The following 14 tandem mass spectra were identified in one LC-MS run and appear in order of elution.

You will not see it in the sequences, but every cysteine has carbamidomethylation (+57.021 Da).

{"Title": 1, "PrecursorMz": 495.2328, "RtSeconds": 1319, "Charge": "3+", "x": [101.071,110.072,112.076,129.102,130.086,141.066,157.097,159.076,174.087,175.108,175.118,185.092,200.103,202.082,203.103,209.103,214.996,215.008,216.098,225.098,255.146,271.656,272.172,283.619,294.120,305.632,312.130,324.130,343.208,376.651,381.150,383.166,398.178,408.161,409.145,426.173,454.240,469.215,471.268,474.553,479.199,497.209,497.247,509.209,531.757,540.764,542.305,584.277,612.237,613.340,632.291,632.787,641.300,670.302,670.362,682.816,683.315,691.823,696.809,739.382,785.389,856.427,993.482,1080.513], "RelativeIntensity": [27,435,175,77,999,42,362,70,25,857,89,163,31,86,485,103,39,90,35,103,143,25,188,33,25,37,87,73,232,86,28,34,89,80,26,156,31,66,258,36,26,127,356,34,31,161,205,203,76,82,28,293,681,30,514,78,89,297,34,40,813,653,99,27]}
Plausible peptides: {"TTQRDQQGCHPR": 0.85}
Modifications: only the fixed ones
Calculated mass: 1482.6746 Da
Backbone bonds with an ion: 4 of 11
Species: Mus musculus
Explained peaks:
175.12	y1
272.17	y2
641.30	y10(2+)
691.82	y11(2+)
203.10	b2
255.15	y2-NH3
632.29	y10-H2O(2+)
632.79	y10-NH3(2+)
682.82	y11-H2O(2+)
683.32	y11-NH3(2+)
185.09	b2-H2O
584.28	b5-H2O
175.11	a2
101.07	imm. Q
110.07	imm. H
Another precursor seems to contribute: TTNSSHANGAAQAPR (3+, m/z 494.91): y3 343.21, y4 471.27, y5 542.31, y6 613.34, y7 670.36

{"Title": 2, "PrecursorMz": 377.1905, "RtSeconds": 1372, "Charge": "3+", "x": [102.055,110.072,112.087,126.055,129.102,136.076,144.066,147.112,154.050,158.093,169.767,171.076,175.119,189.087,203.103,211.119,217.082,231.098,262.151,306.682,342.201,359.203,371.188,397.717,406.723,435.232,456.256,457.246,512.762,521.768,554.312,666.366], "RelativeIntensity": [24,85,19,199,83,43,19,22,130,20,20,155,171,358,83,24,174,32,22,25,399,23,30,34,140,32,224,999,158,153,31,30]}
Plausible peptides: {"SETEARPPSR": 0.99}
Modifications: none
Calculated mass: 1128.5523 Da
Backbone bonds with an ion: 9 of 9
Explained peaks:
175.12	y1
262.15	y2
359.20	y3
456.26	y4
306.68	y5(2+)
342.20	y6(2+)
406.72	y7(2+)
457.25	y8(2+)
521.77	y9(2+)
217.08	b2
158.09	y1-NH3
666.37	y6-NH3
397.72	y7-H2O(2+)
512.76	y9-H2O(2+)
189.09	a2
371.19	precursor-H2O(3+)
203.10	int. ET-CO
231.10	int. ET
102.06	imm. E
112.09	imm. R-NH3

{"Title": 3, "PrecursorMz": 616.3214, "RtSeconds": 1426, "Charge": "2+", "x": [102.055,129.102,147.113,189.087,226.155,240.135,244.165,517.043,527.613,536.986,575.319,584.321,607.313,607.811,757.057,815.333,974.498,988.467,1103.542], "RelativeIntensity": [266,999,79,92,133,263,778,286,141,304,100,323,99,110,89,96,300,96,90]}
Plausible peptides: {"KETVM[Oxidation]GQPTPK": 0.90}
Modifications: oxidation on M5
Calculated mass: 1230.6278 Da
Backbone bonds with an ion: 4 of 10
Explained peaks:
147.11	y1
244.17	y2
974.50	y9
1103.54	y10
129.10	y1-H2O
226.16	y2-H2O
240.14	b2-H2O
584.32	precursor-CH4SO(2+)
607.31	precursor-H2O(2+)
607.81	precursor-NH3(2+)
102.06	imm. E

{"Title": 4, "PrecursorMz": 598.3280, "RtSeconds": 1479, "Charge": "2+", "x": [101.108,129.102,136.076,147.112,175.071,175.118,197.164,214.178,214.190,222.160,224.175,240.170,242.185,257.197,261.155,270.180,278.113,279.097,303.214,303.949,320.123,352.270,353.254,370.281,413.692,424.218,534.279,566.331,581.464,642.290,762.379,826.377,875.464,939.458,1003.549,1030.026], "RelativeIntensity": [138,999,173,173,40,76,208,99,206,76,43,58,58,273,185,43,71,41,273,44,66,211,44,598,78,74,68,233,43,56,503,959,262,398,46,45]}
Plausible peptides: {"KKLPSYGM[Oxidation]QK": 0.99}
Modifications: oxidation on M8
Calculated mass: 1194.6431 Da
Backbone bonds with an ion: 5 of 9
Species: Mus musculus
Explained peaks:
147.11	y1
642.29	y5
826.38	y7
413.69	y7(2+)
939.46	y8
534.28	y9(2+)
257.20	b2
370.28	b3
129.10	y1-H2O
762.38	y7-CH4SO
875.46	y8-CH4SO
1003.55	y9-CH4SO
240.17	b2-NH3
352.27	b3-H2O
353.25	b3-NH3
101.11	a1
566.33	precursor-CH4SO(2+)
214.19	int. KL-CO
242.19	int. KL
136.08	imm. Y

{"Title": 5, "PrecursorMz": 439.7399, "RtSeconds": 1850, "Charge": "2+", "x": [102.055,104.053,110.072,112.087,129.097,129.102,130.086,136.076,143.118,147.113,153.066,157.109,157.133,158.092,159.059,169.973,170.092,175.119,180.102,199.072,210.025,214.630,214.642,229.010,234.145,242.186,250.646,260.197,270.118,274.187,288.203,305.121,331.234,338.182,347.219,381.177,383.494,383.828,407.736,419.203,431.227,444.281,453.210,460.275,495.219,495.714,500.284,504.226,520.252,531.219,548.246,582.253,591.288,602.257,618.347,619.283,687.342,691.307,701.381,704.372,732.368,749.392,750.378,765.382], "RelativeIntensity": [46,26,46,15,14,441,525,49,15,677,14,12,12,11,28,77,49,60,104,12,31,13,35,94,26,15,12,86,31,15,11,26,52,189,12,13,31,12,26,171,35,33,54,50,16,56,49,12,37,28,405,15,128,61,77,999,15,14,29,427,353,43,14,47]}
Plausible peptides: {"RFDEAIK": 0.98}
Modifications: none
Calculated mass: 877.4658 Da
Backbone bonds with an ion: 4 of 6
Species: Mus musculus
Explained peaks:
147.11	y1
260.20	y2
331.23	y3
460.28	y4
419.20	b3
548.25	b4
619.28	b5
732.37	b6
129.10	y1-H2O
130.09	y1-NH3
242.19	y2-H2O
531.22	b4-NH3
602.26	b5-NH3
520.25	a4
591.29	a5
704.37	a6
431.23	precursor-NH3(2+)
102.06	imm. E
112.09	imm. R-NH3

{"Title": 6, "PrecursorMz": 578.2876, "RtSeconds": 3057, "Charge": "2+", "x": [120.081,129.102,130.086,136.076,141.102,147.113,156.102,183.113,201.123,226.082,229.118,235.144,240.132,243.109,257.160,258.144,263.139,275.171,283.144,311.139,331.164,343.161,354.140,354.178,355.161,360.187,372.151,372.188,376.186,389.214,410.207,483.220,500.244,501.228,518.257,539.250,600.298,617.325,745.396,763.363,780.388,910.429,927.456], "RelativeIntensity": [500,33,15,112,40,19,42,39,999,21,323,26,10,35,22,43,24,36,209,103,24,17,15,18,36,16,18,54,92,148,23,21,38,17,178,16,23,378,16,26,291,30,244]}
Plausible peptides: {"DIFYVENQK": 0.99}
Modifications: none
Calculated mass: 1154.5608 Da
Backbone bonds with an ion: 7 of 8
Species: Mus musculus
Explained peaks:
147.11	y1
275.17	y2
389.21	y3
518.26	y4
617.33	y5
780.39	y6
927.46	y7
229.12	b2
376.19	b3
539.25	b4
129.10	y1-H2O
130.09	y1-NH3
257.16	y2-H2O
258.14	y2-NH3
372.19	y3-NH3
500.24	y4-H2O
501.23	y4-NH3
600.30	y5-NH3
763.36	y6-NH3
910.43	y7-NH3
201.12	a2
235.14	int. YV-CO
243.11	int. NQ
263.14	int. YV
283.14	int. FY-CO
311.14	int. FY
343.16	int. VEN
354.14	int. ENQ-H2O
372.15	int. ENQ
410.21	int. FYV
120.08	imm. F
136.08	imm. Y

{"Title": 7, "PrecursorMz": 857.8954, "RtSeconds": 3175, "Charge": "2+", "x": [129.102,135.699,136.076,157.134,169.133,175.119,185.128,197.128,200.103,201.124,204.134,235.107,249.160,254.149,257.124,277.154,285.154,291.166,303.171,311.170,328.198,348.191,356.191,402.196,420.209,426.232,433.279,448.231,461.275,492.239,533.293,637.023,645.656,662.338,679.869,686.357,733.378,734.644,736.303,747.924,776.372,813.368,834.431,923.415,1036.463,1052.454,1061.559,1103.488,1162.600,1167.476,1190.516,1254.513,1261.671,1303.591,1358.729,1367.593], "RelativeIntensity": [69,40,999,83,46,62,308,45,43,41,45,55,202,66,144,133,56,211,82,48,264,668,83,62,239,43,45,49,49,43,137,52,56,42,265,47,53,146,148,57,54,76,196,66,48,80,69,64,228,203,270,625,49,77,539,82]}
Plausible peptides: {"LAYLSDEM[Oxidation]NEIESGK": 0.99}
Modifications: oxidation on M8
Calculated mass: 1713.7767 Da
Backbone bonds with an ion: 12 of 14
Species: Mus musculus
Explained peaks:
204.13	y2
291.17	y3
420.21	y4
533.29	y5
662.34	y6
776.37	y7
923.42	y8
1052.45	y9
1167.48	y10
1254.51	y11
1367.59	y12
185.13	b2
348.19	b3
461.28	b4
129.10	y1-H2O
402.20	y4-H2O
1103.49	y10-CH4SO
1190.52	y11-CH4SO
1303.59	y12-CH4SO
157.13	a2
433.28	a4
201.12	int. LS
235.11	int. AY
249.16	int. YL-CO
277.15	int. YL
136.08	imm. Y

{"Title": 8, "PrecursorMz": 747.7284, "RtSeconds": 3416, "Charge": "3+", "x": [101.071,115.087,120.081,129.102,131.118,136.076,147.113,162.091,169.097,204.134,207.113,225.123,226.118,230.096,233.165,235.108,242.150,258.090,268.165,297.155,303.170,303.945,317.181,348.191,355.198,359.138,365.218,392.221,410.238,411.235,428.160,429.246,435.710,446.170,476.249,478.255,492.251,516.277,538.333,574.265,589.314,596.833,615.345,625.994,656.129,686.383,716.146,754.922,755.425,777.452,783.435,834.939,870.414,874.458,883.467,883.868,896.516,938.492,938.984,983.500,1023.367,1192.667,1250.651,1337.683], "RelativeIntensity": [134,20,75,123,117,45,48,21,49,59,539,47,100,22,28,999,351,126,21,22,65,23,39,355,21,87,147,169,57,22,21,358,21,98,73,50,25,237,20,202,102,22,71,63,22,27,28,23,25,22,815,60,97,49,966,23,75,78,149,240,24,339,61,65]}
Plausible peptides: {"SFLQPCTSKPQAIPAVSPQGK": 0.99}
Modifications: only the fixed ones
Calculated mass: 2240.1623 Da
Backbone bonds with an ion: 14 of 20
Species: Mus musculus
Explained peaks:
147.11	y1
204.13	y2
429.25	y4
516.28	y5
615.35	y6
686.38	y7
783.44	y8
392.22	y8(2+)
896.52	y9
1192.67	y12
596.83	y12(2+)
754.92	y15(2+)
834.94	y16(2+)
883.47	y17(2+)
235.11	b2
348.19	b3
476.25	b4
129.10	y1-H2O
411.24	y4-H2O
874.46	y17-H2O(2+)
938.49	y18-H2O(2+)
938.98	y18-NH3(2+)
207.11	a2
169.10	int. PA
226.12	int. QP
230.10	int. PC-CO
242.15	int. LQ
258.09	int. PC
268.17	int. PAV
297.16	int. PQA
317.18	int. TSK
355.20	int. PAVS
359.14	int. PCT
410.24	int. PQAI
446.17	int. PCTS
574.27	int. PCTSK
101.07	imm. Q
120.08	imm. F
755.43	y15(2+)+i

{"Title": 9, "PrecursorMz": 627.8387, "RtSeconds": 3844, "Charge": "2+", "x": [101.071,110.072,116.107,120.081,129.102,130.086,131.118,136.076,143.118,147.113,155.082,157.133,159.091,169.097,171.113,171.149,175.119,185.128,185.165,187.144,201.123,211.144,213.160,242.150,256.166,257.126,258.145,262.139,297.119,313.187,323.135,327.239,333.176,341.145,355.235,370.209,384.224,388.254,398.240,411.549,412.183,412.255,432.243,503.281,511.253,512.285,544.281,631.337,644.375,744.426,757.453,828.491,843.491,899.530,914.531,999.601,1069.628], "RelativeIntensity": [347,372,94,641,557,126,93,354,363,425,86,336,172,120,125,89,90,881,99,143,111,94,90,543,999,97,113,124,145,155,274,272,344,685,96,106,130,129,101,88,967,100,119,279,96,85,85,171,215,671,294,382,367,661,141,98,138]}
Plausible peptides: {"[Gln->pyro-Glu]-QTQAVLQAVADK": 0.99}
Modifications: cyclisation to pyroglutamate on the N-terminus
Calculated mass: 1253.6616 Da
Backbone bonds with an ion: 9 of 11
Species: Mus musculus
Explained peaks:
147.11	y1
262.14	y2
333.18	y3
432.24	y4
503.28	y5
631.34	y6
744.43	y7
843.49	y8
914.53	y9
341.15	b3
412.18	b4
511.25	b5
129.10	y1-H2O
130.09	y1-NH3
323.14	b3-H2O
242.15	int. AVA
313.19	int. LQA
370.21	int. QAVA
412.26	int. QAVL
101.07	imm. Q
Another precursor seems to contribute: LAAVAAINAAIQK (2+, m/z 627.38): b2 185.13, b3 256.17, b4 355.24, y3 388.25, y6 644.38, y7 757.45, y8 828.49, y9 899.53, y11 1069.63

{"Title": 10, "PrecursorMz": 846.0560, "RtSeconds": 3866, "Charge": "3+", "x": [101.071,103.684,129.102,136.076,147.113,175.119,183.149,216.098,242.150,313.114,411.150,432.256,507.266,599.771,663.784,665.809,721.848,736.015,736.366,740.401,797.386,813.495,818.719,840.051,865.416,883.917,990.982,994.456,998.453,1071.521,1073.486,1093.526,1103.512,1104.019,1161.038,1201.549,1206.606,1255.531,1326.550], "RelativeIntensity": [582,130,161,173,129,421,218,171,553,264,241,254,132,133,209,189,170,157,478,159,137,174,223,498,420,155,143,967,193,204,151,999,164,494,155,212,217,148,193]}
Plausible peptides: {"QSDPLNDDVLLAM[Oxidation]EDM[Oxidation]GLDKER": 0.90}
Modifications: oxidation on M13 and oxidation on M16
Calculated mass: 2535.1469 Da
Backbone bonds with an ion: 8 of 21
Species: Mus musculus
Explained peaks:
175.12	y1
432.26	y3
1255.53	y10
1326.55	y11
663.78	y11(2+)
883.92	y15(2+)
998.45	y17(2+)
1103.51	y19(2+)
736.02	y19(3+)
1161.04	y20(2+)
216.10	b2
1071.52	y19-CH4SO(2+)
313.11	b3-H2O
411.15	b4-NH3
101.07	a1
840.05	precursor-H2O(3+)
Another precursor seems to contribute: LQEDKEQMAQQLVEETQGFQR (3+, m/z 845.74): b2 242.15, y4 507.27, y7 865.42, y8 994.46, b9 1073.49, y9 1093.53, b10 1201.55, y10 1206.61

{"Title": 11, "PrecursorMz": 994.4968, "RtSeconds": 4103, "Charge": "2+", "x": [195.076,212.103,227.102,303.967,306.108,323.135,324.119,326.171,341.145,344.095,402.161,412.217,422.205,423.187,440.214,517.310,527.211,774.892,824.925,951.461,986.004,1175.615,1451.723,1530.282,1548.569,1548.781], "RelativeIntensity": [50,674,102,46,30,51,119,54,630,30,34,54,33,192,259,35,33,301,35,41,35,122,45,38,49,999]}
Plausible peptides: {"NPEVPFESSAYHISALAR": 0.90}
Modifications: none
Calculated mass: 1986.9799 Da
Backbone bonds with an ion: 6 of 17
Species: Mus musculus
Explained peaks:
517.31	y5
1175.62	y11
1451.72	y13
1548.78	y14
774.89	y14(2+)
212.10	b2
341.15	b3
440.21	b4
195.08	b2-NH3
323.14	b3-H2O
324.12	b3-NH3
422.21	b4-H2O
423.19	b4-NH3
412.22	a4
227.10	int. PE
326.17	int. PEV

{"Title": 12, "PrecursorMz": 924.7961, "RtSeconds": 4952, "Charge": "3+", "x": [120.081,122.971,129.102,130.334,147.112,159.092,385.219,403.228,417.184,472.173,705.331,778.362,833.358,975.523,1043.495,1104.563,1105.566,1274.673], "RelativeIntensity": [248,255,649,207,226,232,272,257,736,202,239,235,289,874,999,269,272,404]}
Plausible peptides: {"RLDPGM[Oxidation]M[Oxidation]PLPDTAAGLEWSSLVNAAK": 0.90}
Modifications: oxidation on M6 and oxidation on M7
Calculated mass: 2771.3622 Da
Backbone bonds with an ion: 9 of 25
Species: Mus musculus
Explained peaks:
147.11	y1
403.23	y4
975.52	y9
1104.56	y10
1274.67	y12
385.22	b3
833.36	b7
417.18	b7(2+)
1043.50	b9
778.36	b15(2+)
129.10	y1-H2O
705.33	b13-H2O(2+)
159.09	imm. W
1105.57	y10+i

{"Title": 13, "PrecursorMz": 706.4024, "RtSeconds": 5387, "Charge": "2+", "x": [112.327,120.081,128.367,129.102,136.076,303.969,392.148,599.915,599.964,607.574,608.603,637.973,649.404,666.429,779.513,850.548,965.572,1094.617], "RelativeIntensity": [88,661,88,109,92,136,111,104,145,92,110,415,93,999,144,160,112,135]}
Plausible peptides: {"GLFEDALPPIALR": 0.90}
Modifications: none
Calculated mass: 1410.7871 Da
Backbone bonds with an ion: 5 of 12
Explained peaks:
666.43	y6
779.51	y7
850.55	y8
965.57	y9
1094.62	y10
649.40	y6-NH3
120.08	imm. F

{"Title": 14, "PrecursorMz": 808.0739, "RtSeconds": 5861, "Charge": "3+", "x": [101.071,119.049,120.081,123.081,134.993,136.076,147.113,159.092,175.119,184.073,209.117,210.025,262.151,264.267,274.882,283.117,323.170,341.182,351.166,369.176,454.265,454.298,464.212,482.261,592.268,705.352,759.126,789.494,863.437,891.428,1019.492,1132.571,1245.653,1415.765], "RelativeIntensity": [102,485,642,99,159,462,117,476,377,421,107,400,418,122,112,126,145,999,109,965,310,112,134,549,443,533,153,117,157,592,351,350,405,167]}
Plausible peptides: {"[Gln->pyro-Glu]-QGSILYCTTGIILQWLQSDSR": 0.99}
Modifications: cyclisation to pyroglutamate on the N-terminus
Calculated mass: 2421.1998 Da
Backbone bonds with an ion: 12 of 20
Species: Mus musculus
Explained peaks:
175.12	y1
262.15	y2
464.21	y4
592.27	y5
705.35	y6
891.43	y7
1019.49	y8
1132.57	y9
1245.65	y10
1415.77	y12
369.18	b4
482.26	b5
351.17	b4-H2O
341.18	a4
454.27	a5
101.07	imm. Q
136.08	imm. Y
159.09	imm. W

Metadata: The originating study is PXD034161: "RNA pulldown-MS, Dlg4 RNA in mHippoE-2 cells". The material is from Mus musculus. The sample: strain: mHippoE-2; material: hippocampal cell line lysate; extract: RNA pulldown, streptavidin-agarose, biotin elution. The protein sample was treated with trypsin for digestion. What were the spectra measured on? Q Exactive HF.